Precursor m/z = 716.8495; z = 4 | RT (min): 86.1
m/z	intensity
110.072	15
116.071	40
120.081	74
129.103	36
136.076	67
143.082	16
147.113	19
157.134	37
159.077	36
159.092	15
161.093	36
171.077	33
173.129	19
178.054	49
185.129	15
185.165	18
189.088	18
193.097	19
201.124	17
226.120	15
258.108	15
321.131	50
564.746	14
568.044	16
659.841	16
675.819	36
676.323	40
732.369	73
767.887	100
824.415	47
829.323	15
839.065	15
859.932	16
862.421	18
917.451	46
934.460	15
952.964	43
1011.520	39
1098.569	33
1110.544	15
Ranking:
1. STSGPNTDSLADALAIAQH(cam)HDAVTGTEK, 0.10
2. STSGPNTDSLADALAIAQHH(cam)DAVTGTEK, 0.10
3. STSGPNTDSLADALAIAQHHD(cam)AVTGTEK, 0.10
4. STSGPNTDSLADALAIAQHHDAVTGTE(cam)K, 0.10
5. another sequence or form, 0.60
Measured neutral mass: 2863.369 Da
Interpreted peaks under the best match: 110.072 [imm H], 129.103 [y1-H2O], 147.113 [y1], 157.134 [int LA-CO], 159.077 [int TG], 161.093 [a2], 171.077 [b2-H2O], 173.129 [int SL-CO], 185.129 [int LA], 189.088 [b2], 201.124 [int SL], 258.108 [b3-H2O], 675.819 [y12 2+], 676.323 [y12 2+ 13C], 732.369 [y13 2+], 767.887 [y14 2+], 824.415 [y15 2+], 829.323 [b9-H2O], 859.932 [y16 2+], 917.451 [y17 2+], 952.964 [y18 2+], 1110.544 [y21 2+]

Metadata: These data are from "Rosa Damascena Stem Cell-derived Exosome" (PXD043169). Species: Rosa x damascena. Recorded for this sample: material: stem cell-derived exosome; extract: SDS-PAGE in-gel tryptic digest. The digesting enzyme was trypsin. Data were collected on Q Exactive.